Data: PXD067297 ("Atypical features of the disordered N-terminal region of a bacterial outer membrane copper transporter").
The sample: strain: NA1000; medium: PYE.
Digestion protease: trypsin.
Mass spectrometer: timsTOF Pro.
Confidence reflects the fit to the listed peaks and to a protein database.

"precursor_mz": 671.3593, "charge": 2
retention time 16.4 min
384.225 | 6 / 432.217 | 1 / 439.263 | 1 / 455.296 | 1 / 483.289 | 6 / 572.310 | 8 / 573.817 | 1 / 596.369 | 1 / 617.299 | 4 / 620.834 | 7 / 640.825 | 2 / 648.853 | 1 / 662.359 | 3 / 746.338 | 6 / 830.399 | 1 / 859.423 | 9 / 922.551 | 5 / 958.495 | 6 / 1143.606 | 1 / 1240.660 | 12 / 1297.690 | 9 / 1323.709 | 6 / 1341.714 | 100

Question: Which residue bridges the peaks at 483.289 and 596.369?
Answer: They sit 113.080 apart, and that matches leucine or isoleucine (L/I) (residue mass 113.084).

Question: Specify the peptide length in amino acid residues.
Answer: 12 amino acid residues.

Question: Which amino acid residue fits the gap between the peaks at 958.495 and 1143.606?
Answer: Observed difference: 185.111. Matching residue: lysine (K) with carbamidomethylation. Residue mass: 185.116.

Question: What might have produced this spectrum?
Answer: TPK(cam)VIENAEGAR, probability 90%

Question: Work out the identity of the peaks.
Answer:
432.22 y4
617.30 y6 +NA
746.34 y7 +E
859.42 y8 +I
958.50 y9 +V
1143.61 y10 +K(cam)
572.31 y10++
1240.66 y11 +P
620.83 y11++
384.23 b3 +TPK(cam)
483.29 b4 +V
596.37 b5 +I
455.30 a4
662.36 precursor-H2O++
1341.71 precursor

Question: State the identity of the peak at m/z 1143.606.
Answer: m/z 1143.606: y10, the last 10 residues (KVIENAEGAR), charge 1+.

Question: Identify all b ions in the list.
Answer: b3, b4 and b5.